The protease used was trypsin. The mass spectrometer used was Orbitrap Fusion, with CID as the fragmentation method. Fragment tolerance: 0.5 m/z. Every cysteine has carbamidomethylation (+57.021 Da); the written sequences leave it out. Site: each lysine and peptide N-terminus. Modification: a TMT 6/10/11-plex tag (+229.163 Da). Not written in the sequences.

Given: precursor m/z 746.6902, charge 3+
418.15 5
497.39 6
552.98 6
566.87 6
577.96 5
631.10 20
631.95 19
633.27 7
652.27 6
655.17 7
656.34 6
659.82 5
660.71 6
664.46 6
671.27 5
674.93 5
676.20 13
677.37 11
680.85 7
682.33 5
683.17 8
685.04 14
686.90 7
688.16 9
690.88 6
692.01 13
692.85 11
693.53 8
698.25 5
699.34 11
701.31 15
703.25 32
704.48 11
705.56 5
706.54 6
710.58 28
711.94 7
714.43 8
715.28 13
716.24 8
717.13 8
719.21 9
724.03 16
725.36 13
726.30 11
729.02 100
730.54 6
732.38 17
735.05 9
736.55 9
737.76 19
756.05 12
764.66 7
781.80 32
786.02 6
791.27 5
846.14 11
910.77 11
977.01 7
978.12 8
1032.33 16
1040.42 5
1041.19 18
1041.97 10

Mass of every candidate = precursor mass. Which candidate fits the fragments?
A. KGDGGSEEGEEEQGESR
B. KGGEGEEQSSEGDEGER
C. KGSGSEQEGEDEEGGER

The peptide is KGSGSEQEGEDEEGGER (C).

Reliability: confident
Assignments: 781.80 (b11 2+) | 703.25 (a3) | 1032.33 (b16 2+) | 676.20 (y6) | 714.43 (b3-NH3) | 659.82 (b9 2+) | 418.15 (y4) | 682.33 (y12 2+) | 791.27 (y7)